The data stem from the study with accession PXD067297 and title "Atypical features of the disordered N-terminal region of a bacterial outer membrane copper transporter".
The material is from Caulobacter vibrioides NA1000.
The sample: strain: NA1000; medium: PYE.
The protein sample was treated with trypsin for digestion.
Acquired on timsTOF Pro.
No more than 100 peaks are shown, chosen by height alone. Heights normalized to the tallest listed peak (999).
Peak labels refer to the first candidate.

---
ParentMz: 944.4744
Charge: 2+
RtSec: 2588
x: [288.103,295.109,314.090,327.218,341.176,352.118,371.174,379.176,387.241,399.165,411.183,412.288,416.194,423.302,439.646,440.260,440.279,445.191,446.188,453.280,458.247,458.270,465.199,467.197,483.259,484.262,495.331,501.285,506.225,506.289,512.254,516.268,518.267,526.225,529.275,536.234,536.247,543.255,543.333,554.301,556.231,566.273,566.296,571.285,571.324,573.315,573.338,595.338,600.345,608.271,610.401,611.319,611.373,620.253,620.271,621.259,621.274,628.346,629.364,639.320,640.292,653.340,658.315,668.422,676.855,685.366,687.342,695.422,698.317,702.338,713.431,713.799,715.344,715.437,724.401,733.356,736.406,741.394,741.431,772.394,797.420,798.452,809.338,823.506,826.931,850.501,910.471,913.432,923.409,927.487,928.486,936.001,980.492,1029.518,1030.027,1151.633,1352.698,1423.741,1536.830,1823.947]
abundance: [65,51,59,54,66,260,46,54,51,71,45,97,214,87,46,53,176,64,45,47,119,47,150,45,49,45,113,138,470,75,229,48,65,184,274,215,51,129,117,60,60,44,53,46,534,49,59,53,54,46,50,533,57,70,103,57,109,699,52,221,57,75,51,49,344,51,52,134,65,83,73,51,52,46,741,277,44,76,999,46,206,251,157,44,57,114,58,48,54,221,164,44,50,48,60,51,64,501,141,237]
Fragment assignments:
1423.741 → b16
352.118 → y3
536.234 → y5
809.338 → y8
465.199 → y4
1536.830 → b17
850.501 → b9
1352.698 → b15
Rank 1: VPVLVDAGVGTASDAAIGM[+15.9949]E
Conf.: likely